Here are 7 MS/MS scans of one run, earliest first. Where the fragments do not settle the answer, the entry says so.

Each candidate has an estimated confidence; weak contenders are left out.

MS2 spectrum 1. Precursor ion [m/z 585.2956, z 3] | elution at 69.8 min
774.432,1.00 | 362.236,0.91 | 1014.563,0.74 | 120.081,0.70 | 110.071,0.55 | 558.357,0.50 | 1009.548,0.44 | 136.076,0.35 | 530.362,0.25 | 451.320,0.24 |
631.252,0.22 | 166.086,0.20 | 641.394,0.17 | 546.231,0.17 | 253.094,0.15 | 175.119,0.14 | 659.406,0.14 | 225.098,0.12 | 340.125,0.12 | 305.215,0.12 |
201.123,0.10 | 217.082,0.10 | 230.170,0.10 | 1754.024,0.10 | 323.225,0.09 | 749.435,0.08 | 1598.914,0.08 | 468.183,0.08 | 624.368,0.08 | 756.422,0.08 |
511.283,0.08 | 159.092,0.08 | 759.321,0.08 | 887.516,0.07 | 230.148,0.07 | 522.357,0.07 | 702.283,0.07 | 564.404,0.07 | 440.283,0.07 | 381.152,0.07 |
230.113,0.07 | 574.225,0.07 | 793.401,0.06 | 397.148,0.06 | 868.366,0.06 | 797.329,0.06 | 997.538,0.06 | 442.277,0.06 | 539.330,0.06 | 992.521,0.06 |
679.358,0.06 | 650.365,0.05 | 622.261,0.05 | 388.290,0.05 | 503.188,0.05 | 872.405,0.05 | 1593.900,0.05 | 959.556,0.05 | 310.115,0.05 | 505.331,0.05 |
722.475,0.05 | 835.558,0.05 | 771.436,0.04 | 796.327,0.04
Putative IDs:
- (tmtpro)-GPVTDLAYSHDGAF (99%)
Assigned peaks:
774.432 → b(5)
362.236 → b(1)
120.081 → immonium F
110.071 → immonium H
558.357 → b(3)
136.076 → immonium Y
530.362 → a(3)
166.086 → y(1)
641.394 → b(4)-18
546.231 → y(5)
253.094 → int HD
659.406 → b(4)
225.098 → int SH
340.125 → int SHD
305.215 → intact tag
201.123 → int VT
217.082 → int TD
756.422 → b(5)-18
887.516 → b(6)
381.152 → int HDGA
397.148 → int SHDG
503.188 → int YSHD
310.115 → int HDG
796.327 → y(7)

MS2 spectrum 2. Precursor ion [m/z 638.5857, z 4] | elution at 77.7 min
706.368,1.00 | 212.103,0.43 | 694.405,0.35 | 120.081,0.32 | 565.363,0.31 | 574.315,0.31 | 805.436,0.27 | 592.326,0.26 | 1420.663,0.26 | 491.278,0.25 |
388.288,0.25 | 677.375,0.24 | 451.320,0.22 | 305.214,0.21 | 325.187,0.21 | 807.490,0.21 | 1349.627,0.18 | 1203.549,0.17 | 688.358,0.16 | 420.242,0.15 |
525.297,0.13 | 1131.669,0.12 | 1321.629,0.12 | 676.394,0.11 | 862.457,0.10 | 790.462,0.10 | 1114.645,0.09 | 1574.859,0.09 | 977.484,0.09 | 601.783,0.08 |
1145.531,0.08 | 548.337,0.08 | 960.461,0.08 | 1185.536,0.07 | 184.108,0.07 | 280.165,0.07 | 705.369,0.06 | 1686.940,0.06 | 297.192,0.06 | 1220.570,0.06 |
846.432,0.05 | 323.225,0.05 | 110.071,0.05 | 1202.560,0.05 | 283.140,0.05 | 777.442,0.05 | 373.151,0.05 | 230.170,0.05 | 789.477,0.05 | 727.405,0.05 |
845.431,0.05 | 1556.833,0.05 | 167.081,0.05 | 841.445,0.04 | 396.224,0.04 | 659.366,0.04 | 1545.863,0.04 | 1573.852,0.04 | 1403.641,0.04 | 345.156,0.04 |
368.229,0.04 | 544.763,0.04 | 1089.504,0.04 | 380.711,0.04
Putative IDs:
- (tmtpro)-DATNVGDE(-h2o)GGFAPNILENK(tmtpro) (85%)
- something unlisted (15%)
Assigned peaks:
706.368 → b(4)
212.103 → int PN
694.405 → y(3)
120.081 → immonium F
565.363 → y(2)
574.315 → b(3)-18
805.436 → b(5)
592.326 → b(3)
1420.663 → b(12)
491.278 → b(2)
677.375 → y(3)-17
451.320 → y(1)
305.214 → intact tag
325.187 → int PNI
807.490 → y(4)
1349.627 → b(11)
688.358 → b(4)-18
420.242 → b(1)
1131.669 → y(7)
1321.629 → a(11)
676.394 → y(3)-18
862.457 → b(6)
790.462 → y(4)-17
1114.645 → y(7)-17
1574.859 → y(12)
977.484 → b(7)
1145.531 → b(9)
548.337 → y(2)-17
960.461 → b(7)-17
1185.536 → b(10)-17
184.108 → int PN-28
1202.560 → b(10)
283.140 → int APN
777.442 → a(5)
373.151 → int E(-h2o)GGF
789.477 → y(4)-18
1556.833 → y(12)-18
396.224 → int APNI
1403.641 → b(12)-17

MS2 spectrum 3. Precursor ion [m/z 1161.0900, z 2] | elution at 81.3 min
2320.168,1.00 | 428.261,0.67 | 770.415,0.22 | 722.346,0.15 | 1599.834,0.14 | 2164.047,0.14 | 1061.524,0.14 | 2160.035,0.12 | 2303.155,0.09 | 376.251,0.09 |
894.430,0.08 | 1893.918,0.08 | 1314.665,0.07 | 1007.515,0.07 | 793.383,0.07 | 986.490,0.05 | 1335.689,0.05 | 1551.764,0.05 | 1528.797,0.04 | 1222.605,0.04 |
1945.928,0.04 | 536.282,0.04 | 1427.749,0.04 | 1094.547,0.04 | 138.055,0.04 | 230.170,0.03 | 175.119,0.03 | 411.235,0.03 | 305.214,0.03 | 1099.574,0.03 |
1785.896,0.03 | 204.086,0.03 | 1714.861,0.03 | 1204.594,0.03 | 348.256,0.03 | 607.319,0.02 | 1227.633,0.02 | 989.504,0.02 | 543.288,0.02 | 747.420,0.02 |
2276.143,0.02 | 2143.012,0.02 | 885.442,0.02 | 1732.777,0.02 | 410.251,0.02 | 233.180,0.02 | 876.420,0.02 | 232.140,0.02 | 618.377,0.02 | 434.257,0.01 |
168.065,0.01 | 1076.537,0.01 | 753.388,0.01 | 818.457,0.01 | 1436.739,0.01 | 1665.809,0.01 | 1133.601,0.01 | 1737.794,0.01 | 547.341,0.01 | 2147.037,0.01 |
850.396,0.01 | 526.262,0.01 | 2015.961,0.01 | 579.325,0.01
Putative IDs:
- (tmtpro)-AC(cam)ADATLSQITN(deam)NIDPVGR (99%)
Assigned peaks:
428.261 → y(4)
770.415 → y(7)
722.346 → b(4)
1599.834 → y(15)
376.251 → b(1)
894.430 → b(6)
1893.918 → b(15)
1314.665 → y(12)
1007.515 → b(7)
793.383 → b(5)
986.490 → y(9)
1335.689 → b(10)
1551.764 → b(12)
1528.797 → y(14)
1222.605 → b(9)
1945.928 → y(18)
536.282 → b(2)
1427.749 → y(13)
1094.547 → b(8)
175.119 → y(1)
411.235 → y(4)-17
305.214 → intact tag
1099.574 → y(10)
1785.896 → y(17)
1714.861 → y(16)
1204.594 → b(9)-18
348.256 → a(1)
607.319 → b(3)
1227.633 → y(11)
989.504 → b(7)-18
543.288 → y(5)
885.442 → y(8)
410.251 → y(4)-18
876.420 → b(6)-18
232.140 → y(2)
1076.537 → b(8)-18
753.388 → y(7)-17
1436.739 → b(11)
1665.809 → b(13)
526.262 → y(5)-17
579.325 → a(3)

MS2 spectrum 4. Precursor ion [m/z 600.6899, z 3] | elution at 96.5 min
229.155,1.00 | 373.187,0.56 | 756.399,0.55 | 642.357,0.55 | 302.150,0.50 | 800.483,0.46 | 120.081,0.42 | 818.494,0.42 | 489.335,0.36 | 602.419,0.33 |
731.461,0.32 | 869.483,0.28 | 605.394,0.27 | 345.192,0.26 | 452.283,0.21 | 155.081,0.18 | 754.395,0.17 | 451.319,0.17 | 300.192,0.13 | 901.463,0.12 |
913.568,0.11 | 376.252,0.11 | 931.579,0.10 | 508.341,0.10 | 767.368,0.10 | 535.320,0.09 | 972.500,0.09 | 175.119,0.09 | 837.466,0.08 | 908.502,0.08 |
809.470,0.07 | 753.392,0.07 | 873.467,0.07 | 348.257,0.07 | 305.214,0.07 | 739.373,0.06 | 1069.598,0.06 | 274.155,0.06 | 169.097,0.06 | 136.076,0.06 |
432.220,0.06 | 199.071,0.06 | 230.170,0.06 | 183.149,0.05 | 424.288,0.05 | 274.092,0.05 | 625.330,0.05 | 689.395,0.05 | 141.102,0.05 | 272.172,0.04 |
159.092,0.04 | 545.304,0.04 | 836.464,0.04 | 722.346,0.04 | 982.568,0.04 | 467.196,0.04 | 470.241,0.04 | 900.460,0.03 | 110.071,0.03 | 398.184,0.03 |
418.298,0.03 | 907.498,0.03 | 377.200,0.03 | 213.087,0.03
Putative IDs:
- (tmtpro)-ALLESLINPLQER (99%)
Assigned peaks:
756.399 → y(6)
642.357 → y(5)
800.483 → b(5)-18
818.494 → b(5)
489.335 → b(2)
602.419 → b(3)
731.461 → b(4)
869.483 → y(7)
913.568 → b(6)-18
376.252 → b(1)
931.579 → b(6)
175.119 → y(1)
348.257 → a(1)
305.214 → intact tag
739.373 → y(6)-17
1069.598 → y(9)
432.220 → y(3)
625.330 → y(5)-17
545.304 → y(4)
982.568 → y(8)

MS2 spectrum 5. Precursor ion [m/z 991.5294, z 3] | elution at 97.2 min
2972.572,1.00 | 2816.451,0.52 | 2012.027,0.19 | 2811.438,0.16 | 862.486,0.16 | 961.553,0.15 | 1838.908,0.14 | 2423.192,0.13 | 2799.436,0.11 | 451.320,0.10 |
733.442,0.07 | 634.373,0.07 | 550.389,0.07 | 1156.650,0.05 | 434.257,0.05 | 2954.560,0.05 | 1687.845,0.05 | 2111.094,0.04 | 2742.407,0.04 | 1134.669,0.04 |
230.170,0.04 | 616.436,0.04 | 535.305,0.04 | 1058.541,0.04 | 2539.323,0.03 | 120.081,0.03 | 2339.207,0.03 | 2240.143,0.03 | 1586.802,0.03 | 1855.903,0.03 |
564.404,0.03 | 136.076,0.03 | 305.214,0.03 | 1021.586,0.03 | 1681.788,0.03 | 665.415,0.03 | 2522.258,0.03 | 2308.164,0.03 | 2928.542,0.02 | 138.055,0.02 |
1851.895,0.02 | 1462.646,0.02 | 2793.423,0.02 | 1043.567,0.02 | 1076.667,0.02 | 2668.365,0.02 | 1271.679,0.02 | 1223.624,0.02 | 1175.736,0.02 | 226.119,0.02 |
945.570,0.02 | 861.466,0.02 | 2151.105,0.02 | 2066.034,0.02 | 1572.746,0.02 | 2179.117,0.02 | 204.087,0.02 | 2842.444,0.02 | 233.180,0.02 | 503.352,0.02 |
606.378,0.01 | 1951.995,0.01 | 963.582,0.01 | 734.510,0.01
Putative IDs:
- (tmtpro)-ETVVEVPQVTWEDIGGLEDVK(tmtpro), carrying a sodium ion in place of a proton (+21.982 Da) at an undetermined site (90%)
Assigned peaks:
2972.572 → parent
2012.027 → y(15)
862.486 → b(5)
961.553 → b(6)
1838.908 → b(13)
2423.192 → b(19)
451.320 → y(1)
733.442 → b(4)
634.373 → b(3)
550.389 → y(2)
434.257 → b(1)
1687.845 → y(12)
2111.094 → y(16)
1134.669 → y(8)
535.305 → b(2)
2539.323 → y(20)
2339.207 → y(18)
2240.143 → y(17)
1586.802 → y(11)
305.214 → intact tag
1021.586 → y(7)
665.415 → y(3)
2522.258 → b(20)
2308.164 → b(18)
1271.679 → y(9)
2066.034 → b(16)
2179.117 → b(17)
606.378 → a(3)
1951.995 → b(14)

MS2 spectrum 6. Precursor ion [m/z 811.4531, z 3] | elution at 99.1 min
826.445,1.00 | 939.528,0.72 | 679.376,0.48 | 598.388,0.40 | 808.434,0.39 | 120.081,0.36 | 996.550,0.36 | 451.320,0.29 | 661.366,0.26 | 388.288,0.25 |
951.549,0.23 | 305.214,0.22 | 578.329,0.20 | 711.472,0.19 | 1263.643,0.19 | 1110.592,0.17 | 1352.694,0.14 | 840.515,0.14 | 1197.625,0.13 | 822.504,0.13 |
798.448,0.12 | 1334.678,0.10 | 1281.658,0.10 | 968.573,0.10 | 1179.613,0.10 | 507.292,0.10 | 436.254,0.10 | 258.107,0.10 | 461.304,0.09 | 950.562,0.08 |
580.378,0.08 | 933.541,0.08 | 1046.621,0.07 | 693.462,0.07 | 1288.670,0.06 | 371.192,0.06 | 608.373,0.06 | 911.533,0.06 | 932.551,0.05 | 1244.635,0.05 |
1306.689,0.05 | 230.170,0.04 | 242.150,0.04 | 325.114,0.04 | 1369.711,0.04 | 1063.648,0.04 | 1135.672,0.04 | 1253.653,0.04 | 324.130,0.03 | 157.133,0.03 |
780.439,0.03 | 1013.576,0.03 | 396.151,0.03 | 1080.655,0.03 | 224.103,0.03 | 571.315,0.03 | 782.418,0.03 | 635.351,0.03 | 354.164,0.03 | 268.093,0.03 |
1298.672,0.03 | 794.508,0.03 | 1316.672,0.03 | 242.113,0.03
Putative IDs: no confident match

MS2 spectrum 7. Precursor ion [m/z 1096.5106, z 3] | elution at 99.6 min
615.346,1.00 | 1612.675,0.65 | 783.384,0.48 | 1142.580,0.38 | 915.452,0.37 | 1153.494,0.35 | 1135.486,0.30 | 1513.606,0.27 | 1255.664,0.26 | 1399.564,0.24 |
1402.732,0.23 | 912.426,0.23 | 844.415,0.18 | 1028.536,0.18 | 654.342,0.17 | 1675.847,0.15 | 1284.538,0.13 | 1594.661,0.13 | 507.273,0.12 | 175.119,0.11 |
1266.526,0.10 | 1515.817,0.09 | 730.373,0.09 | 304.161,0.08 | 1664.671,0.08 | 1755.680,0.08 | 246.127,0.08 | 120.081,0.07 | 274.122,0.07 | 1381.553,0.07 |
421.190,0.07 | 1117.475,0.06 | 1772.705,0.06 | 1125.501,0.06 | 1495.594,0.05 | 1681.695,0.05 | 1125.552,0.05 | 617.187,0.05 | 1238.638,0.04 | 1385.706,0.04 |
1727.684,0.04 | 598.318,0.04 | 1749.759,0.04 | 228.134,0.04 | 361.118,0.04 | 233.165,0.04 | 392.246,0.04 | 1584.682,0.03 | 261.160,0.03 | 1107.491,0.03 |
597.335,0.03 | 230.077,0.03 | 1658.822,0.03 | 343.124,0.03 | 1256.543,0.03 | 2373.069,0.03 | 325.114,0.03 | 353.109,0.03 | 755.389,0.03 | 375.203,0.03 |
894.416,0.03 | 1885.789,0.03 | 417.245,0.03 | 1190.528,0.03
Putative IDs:
- (tmtpro)-SDFEEN(-nh3)GSMDNVC(cam)LFLNLANDPTIER (70%)
- something unlisted (30%)
Assigned peaks:
615.346 → y(5)
1612.675 → b(12)
783.384 → b(4)
1142.580 → y(10)
915.452 → y(8)
1153.494 → b(8)
1135.486 → b(8)-18
1513.606 → b(11)
1255.664 → y(11)
1399.564 → b(10)
1402.732 → y(12)
912.426 → b(5)
844.415 → y(7)
1028.536 → y(9)
654.342 → b(3)
1675.847 → y(14)
1284.538 → b(9)
1594.661 → b(12)-18
507.273 → b(2)
175.119 → y(1)
1266.526 → b(9)-18
1515.817 → y(13)
730.373 → y(6)
304.161 → y(2)
1755.680 → b(13)-17
246.127 → int C(cam)L-28
120.081 → immonium F
274.122 → int C(cam)L
1381.553 → b(10)-18
421.190 → int C(cam)LF
1772.705 → b(13)
1125.501 → a(8)
1495.594 → b(11)-18
1125.552 → y(10)-17
1238.638 → y(11)-17
1385.706 → y(12)-17
598.318 → y(5)-17
228.134 → int LN
361.118 → int MDN
233.165 → int LF-28
392.246 → b(1)
1584.682 → a(12)
261.160 → int LF
597.335 → y(5)-18
230.077 → int DN
1658.822 → y(14)-17
1256.543 → a(9)
2373.069 → b(18)
755.389 → a(4)
375.203 → int FLN
894.416 → b(5)-18
1885.789 → b(14)
417.245 → y(3)

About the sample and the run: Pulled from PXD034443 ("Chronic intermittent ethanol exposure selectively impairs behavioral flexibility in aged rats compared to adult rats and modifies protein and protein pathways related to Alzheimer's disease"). Derived from Rattus norvegicus. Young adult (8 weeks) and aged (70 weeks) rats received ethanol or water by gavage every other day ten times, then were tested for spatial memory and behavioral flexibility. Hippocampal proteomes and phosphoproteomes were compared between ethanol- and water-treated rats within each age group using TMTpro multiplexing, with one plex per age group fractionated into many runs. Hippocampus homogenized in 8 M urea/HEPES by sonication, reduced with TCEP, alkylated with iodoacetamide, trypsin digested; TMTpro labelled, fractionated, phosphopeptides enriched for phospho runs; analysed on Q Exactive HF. Conditions of this sample: material: hippocampus; time: young adult (8 weeks old at start); tmt mix: ethanol gavage and water gavage rats; fraction: 18. Proteins were digested with trypsin. The measurements were made on Q Exactive HF.